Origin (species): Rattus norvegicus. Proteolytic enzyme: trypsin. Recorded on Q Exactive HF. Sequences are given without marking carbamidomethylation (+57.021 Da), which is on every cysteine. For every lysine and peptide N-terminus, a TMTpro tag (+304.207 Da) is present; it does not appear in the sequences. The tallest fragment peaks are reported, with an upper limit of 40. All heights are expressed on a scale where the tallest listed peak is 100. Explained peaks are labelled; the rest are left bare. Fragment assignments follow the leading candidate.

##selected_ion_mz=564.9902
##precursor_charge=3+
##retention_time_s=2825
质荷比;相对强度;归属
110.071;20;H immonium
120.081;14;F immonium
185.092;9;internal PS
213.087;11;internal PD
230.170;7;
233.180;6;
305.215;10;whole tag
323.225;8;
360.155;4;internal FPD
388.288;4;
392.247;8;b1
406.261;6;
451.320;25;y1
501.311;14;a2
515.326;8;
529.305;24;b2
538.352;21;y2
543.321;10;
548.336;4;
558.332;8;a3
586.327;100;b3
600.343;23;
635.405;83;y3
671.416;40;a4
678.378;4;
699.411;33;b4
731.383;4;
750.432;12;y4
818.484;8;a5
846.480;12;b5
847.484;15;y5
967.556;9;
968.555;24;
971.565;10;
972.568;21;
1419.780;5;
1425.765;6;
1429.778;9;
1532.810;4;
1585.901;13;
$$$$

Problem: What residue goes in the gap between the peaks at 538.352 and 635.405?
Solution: A difference of 97.053 is observed; it matches proline (P), residue mass 97.053.

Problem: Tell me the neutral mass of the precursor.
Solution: Computed: 1691.949 Da. Method: (m/z − 1.00728) × 3.

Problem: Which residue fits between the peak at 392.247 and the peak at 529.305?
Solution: The peaks are 137.058 apart, matching histidine (H) with residue mass 137.059.

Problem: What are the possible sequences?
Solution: SHGIFPDPSK
Posterior probability: 99%
Not ruled out: nothing close